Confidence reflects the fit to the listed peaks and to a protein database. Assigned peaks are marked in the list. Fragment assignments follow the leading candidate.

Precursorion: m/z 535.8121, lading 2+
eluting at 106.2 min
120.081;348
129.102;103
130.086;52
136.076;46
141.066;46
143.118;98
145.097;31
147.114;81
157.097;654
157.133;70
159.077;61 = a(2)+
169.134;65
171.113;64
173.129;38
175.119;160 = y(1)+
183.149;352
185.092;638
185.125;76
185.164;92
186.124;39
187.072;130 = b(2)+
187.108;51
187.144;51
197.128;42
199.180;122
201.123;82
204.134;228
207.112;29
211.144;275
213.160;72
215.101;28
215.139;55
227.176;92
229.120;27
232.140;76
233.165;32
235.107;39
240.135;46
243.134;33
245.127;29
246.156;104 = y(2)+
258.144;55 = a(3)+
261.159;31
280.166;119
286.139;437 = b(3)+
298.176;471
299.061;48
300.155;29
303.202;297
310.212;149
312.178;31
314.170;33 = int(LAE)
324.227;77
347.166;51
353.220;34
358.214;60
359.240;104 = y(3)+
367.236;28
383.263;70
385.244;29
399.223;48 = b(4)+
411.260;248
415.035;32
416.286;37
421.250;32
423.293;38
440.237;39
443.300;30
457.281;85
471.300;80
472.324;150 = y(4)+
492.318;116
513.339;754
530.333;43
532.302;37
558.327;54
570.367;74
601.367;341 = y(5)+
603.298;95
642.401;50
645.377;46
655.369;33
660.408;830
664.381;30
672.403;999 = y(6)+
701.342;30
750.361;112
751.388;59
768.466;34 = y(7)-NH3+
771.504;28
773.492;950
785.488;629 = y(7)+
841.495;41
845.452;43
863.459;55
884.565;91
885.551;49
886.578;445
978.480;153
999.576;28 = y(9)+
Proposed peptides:
1. ADVLAELIAR (near certain)
Modifications: none; Calculated mass: 1069.6132 Da; Backbone bonds with an ion: 9 of 9; Measured neutral mass: 1069.610 Da; Residues whose order the peaks leave open: none
Looks chimeric with: SPILFPIVGK (2+), giving 147.114 (y(1)+), 185.092 (b(2)+), 204.134 (y(2)+), 298.176 (b(3)+), 303.202 (y(3)+), 411.260 (b(4)+), 416.286 (y(4)+), 513.339 (y(5)+), 558.327 (b(5)+), 660.408 (y(6)+), 773.492 (y(7)+), 886.578 (y(8)+)

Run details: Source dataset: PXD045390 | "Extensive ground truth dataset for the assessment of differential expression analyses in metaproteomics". Digest: trypsin. Which instrument and fragmentation? Orbitrap Exploris 480 and HCD.